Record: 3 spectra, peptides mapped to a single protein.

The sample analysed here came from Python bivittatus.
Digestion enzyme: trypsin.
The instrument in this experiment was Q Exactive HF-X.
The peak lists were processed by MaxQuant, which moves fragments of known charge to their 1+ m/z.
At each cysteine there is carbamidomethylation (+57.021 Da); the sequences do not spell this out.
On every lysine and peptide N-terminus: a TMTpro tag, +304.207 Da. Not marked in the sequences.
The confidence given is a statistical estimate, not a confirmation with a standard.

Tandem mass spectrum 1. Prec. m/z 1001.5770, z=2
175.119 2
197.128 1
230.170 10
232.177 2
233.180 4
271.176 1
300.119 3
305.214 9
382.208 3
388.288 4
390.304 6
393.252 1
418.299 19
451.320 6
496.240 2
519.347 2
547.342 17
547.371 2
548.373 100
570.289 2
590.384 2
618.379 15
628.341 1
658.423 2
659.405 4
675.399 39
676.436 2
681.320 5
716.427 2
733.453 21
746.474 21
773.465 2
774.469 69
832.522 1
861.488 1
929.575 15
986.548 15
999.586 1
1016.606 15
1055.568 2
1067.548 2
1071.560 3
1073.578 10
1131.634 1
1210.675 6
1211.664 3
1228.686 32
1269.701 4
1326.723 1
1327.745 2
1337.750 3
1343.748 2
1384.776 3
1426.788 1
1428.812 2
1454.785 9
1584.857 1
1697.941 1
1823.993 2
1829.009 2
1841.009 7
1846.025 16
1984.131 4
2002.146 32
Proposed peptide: LEAGVPDSPVGQPK, high, 99%
Matched peaks:
197.13 → VP internal
300.12 → PDS internal
305.21 → whole tag
382.21 → PVGQ internal
390.30 → a1
418.30 → b1
451.32 → y1
496.24 → PDSPV internal
519.35 → a2
547.34 → b2
548.37 → y2
590.38 → a3
618.38 → b3
658.42 → y3-H2O
659.41 → y3-NH3
675.40 → b4
676.44 → y3
716.43 → y4-NH3
733.45 → y4
746.47 → a5
774.47 → b5
832.52 → y5
929.58 → y6
986.55 → b7
999.59 → y7-NH3
1016.61 → y7
1055.57 → b8-H2O
1073.58 → b8
1131.63 → y8
1210.68 → y9-H2O
1211.66 → y9-NH3
1228.69 → y9
1269.70 → b10
1326.72 → b11
1327.75 → y10
1384.78 → y11
1426.79 → a12
1454.79 → b12
1584.86 → y13
2002.15 → parent

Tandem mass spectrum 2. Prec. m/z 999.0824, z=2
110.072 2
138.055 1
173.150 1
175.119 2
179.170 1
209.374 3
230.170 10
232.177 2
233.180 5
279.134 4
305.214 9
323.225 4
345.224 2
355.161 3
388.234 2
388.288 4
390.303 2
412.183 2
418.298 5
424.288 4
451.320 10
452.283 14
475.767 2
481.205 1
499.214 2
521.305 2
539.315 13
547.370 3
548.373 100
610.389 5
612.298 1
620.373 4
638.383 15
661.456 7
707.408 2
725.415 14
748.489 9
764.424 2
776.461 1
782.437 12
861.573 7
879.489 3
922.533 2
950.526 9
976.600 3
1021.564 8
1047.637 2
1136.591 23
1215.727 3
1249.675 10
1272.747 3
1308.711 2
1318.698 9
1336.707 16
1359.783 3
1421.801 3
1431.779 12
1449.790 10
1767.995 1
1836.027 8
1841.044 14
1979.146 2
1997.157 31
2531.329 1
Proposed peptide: FSVSGPAADISIPK, high, 99%
Matched peaks:
305.21 → whole tag
355.16 → PAAD internal
424.29 → a1
451.32 → y1
452.28 → b1
521.31 → b2-H2O
539.32 → b2
548.37 → y2
610.39 → a3
620.37 → b3-H2O
638.38 → b3
661.46 → y3
707.41 → b4-H2O
725.42 → b4
748.49 → y4
764.42 → b5-H2O
782.44 → b5
861.57 → y5
879.49 → b6
922.53 → a7
950.53 → b7
976.60 → y6
1021.56 → b8
1047.64 → y7
1136.59 → b9
1215.73 → y9
1249.68 → b10
1272.75 → y10
1308.71 → a11
1318.70 → b11-H2O
1336.71 → b11
1359.78 → y11
1421.80 → a12
1431.78 → b12-H2O
1449.79 → b12
1997.16 → parent

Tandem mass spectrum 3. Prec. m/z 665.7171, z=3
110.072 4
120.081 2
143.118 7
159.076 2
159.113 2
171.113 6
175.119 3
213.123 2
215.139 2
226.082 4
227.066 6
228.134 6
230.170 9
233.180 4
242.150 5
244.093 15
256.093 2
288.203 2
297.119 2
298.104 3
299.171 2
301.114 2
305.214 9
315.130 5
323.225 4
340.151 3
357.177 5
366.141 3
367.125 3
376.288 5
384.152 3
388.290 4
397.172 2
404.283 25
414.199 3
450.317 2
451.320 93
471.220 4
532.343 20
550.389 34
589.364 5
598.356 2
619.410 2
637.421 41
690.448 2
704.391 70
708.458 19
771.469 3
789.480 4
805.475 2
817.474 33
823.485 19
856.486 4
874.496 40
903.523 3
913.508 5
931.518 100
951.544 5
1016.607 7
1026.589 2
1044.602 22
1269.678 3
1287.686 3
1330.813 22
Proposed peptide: VQGDLGGLQDASVK, high, 99%
Matched peaks:
143.12 → LG-CO internal
159.08 → AS internal
171.11 → LG internal
228.13 → LGG internal
242.15 → LQ internal
244.09 → QD internal
299.17 → GLQ internal
301.11 → QGD internal
305.21 → whole tag
315.13 → QDA internal
357.18 → LQD internal
376.29 → a1
404.28 → b1
414.20 → QGDL internal
451.32 → y1
532.34 → b2
550.39 → y2
589.36 → b3
619.41 → y3-H2O
637.42 → y3
690.45 → y4-H2O
704.39 → b4
708.46 → y4
789.48 → a5
805.48 → y5-H2O
817.47 → b5
823.49 → y5
856.49 → b6-H2O
874.50 → b6
903.52 → a7
913.51 → b7-H2O
931.52 → b7
951.54 → y6
1016.61 → a8
1026.59 → b8-H2O
1044.60 → b8
1269.68 → b10-H2O
1287.69 → b10

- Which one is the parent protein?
  Neuroblast differentiation-associated protein AHNAK-like (LOC103049786, A0A9F3QUL8).

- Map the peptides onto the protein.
  LEAGVPDSPVGQPK (246-259), VQGDLGGLQDASVK (303-316), FSVSGPAADISIPK (450-463).

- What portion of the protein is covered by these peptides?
  42 out of 648 residues (6%).